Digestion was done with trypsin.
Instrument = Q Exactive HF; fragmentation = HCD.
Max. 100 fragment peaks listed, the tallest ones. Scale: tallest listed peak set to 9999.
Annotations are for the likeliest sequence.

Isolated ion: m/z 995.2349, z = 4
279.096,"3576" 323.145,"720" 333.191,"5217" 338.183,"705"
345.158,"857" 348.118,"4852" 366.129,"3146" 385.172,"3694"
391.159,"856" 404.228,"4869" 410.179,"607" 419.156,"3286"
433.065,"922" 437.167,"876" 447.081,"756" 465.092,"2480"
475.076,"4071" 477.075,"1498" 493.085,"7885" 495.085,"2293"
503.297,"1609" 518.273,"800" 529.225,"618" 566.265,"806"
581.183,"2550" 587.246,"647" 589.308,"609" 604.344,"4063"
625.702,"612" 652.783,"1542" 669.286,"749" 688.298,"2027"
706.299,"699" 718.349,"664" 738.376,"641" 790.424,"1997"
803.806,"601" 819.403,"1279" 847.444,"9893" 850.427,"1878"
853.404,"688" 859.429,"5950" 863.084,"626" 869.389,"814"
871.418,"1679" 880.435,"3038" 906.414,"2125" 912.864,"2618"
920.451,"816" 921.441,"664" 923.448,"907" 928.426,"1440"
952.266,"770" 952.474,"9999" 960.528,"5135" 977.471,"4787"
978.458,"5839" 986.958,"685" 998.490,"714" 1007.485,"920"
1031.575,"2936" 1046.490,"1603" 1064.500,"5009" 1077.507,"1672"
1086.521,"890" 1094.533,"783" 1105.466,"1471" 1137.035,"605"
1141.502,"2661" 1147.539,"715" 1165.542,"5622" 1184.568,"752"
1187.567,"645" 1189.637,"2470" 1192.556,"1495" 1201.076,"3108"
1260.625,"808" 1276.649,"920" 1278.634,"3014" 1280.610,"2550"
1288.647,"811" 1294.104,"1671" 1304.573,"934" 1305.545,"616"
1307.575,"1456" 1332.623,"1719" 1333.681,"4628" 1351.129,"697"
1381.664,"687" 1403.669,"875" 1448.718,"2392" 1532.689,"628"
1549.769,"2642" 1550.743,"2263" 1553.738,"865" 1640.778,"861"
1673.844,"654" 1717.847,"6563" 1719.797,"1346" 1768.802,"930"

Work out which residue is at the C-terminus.
Lysine, symbol K.

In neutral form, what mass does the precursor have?
The neutral mass is 3976.910 Da, from (m/z − 1.00728) × 4.

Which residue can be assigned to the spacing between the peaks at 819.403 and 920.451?
Difference 101.048, in line with threonine (T) (residue mass 101.048).

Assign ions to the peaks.
952.47 = y17-17^2, 1165.54 = y11, 333.19 = y2, 1064.50 = y10, 404.23 = y3, 977.47 = y9, 1201.08 = b23^2, 1278.63 = y12, 1141.50 = b11, 1448.72 = b27-18^2, 1077.51 = b21-18^2, 1294.10 = b24^2, 1046.49 = y10-18, 652.78 = b12^2, 1192.56 = b23-17^2, 819.40 = y7, 1304.57 = b12, 1086.52 = b21^2, 920.45 = y8, 869.39 = b8, 1288.65 = y36^3, 1260.63 = y12-18, 518.27 = y4, 323.15 = b3, 1147.54 = y11-18, 718.35 = y6, 863.08 = b24^3, 589.31 = y5, 410.18 = b4, 1137.04 = b22^2

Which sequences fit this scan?
NAHSATTWSGQYVGGAEARINTQWLLTSGTTEANAWK, confident, 99%

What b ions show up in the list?
b3, b4, b8, b11, b12, b21, b22, b23 and b24.

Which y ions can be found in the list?
y2, y3, y4, y5, y6, y7, y8, y9, y10, y11, y12 and y36.

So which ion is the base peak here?
The peak at m/z 952.474 comes from y17-17^2, that is, the last 17 residues (NTQWLLTSGTTEANAWK), charge 2+ after loss of ammonia.

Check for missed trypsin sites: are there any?
The chain stayed uncut after R19, which makes 1.